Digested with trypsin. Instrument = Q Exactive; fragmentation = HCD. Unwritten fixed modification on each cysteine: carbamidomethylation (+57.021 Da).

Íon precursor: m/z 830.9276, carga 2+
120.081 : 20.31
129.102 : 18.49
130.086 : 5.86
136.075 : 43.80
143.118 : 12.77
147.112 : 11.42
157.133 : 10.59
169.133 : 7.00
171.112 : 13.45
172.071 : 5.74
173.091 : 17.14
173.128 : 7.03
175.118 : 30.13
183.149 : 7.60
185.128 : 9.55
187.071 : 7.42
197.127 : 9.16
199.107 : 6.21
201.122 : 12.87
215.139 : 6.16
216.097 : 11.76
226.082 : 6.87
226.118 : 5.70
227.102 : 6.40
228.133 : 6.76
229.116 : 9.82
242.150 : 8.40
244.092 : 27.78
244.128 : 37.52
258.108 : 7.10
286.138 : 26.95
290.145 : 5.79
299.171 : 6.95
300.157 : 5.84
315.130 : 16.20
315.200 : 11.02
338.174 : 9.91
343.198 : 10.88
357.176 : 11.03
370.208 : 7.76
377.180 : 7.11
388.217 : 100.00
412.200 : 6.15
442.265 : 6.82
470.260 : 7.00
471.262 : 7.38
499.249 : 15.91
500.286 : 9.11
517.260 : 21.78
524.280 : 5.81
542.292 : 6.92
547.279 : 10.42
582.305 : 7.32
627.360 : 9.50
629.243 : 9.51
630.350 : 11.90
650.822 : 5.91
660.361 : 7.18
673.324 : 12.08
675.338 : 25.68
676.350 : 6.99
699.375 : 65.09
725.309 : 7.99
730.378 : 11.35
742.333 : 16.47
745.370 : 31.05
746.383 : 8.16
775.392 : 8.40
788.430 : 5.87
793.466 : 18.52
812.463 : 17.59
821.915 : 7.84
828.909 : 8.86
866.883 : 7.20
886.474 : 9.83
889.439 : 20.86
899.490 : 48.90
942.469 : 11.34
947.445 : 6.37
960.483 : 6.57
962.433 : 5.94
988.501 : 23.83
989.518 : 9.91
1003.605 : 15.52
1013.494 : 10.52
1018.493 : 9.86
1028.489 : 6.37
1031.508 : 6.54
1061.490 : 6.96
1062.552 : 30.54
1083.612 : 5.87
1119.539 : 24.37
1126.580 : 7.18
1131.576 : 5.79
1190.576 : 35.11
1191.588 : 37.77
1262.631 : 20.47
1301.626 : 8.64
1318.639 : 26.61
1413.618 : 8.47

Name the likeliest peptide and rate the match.
TAAVQAMVNDLGLSDR
ID confidence: 0.90

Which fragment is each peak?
{"1191.588": "y11 13C", "244.128": "b3", "1190.576": "y11", "175.118": "y1", "286.138": "int(DLG)", "1318.639": "y12", "1119.539": "y10", "988.501": "y9", "889.439": "y8", "173.091": "b2", "673.324": "b7", "315.200": "a4", "343.198": "b4", "547.279": "y5", "1301.626": "y12-NH3", "242.150": "int(AAV)", "775.392": "y7", "821.915": "prec-H2O(2+)", "370.208": "int(AAVQ)", "471.262": "b5", "660.361": "y6", "377.180": "y3", "299.171": "int(AVQ)", "542.292": "b6", "650.822": "y12-H2O(2+)", "524.280": "b6-H2O", "290.145": "y2", "226.118": "b3-H2O"}

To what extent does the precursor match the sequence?
Error +9.4 ppm vs. calculated m/z 830.9198.

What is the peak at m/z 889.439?
Identity of m/z 889.439: y8 - the last 8 residues (NDLGLSDR), charge 1+.

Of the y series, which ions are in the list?
y1, y2, y3, y5, y6, y7, y8, y9, y10, y11 and y12.